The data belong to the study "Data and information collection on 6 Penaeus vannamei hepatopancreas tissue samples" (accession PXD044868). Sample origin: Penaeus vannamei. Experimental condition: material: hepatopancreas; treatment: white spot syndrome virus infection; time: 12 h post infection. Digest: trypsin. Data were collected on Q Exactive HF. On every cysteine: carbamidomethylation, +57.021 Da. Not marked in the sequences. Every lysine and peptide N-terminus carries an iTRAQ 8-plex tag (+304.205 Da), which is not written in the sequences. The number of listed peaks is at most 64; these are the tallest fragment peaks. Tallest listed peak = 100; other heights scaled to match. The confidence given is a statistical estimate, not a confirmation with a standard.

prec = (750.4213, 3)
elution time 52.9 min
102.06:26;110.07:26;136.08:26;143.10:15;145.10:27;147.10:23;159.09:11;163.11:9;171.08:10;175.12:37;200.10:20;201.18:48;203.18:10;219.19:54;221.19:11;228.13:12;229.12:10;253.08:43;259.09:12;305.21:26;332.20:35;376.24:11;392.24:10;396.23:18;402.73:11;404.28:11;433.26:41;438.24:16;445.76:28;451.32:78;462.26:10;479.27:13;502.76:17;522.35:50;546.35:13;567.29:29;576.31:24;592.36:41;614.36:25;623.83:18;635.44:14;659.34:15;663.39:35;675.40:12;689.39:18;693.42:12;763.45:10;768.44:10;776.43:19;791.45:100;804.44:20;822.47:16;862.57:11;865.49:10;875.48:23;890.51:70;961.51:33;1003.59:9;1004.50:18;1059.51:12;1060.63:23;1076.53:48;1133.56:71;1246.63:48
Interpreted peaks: 175.12 [y1 +R], 462.26 [y4 +TSV], 576.31 [y5 +N], 689.39 [y6 +I], 776.43 [y7 +S], 961.51 [y9 +AN], 1076.53 [y10 +D], 1246.63 [y12 +GI], 623.83 [y12 2+], 392.24 [b1 +S], 479.27 [b2 +S], 592.36 [b3 +I], 663.39 [b4 +A], 791.45 [b5 +Q], 1003.59 [b7 +VL], 1060.63 [b8 +G], 1059.51 [y10-NH3], 763.45 [a5], 305.21 [cleaved tag]
Proposed peptides:
- SSIAQVLGIDANSINTSVR 0.99
Formula: C88[13C]7H165N28[15N]O33
Precursor error: +4.0 ppm
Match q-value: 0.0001
Protein's organism: Penaeus vannamei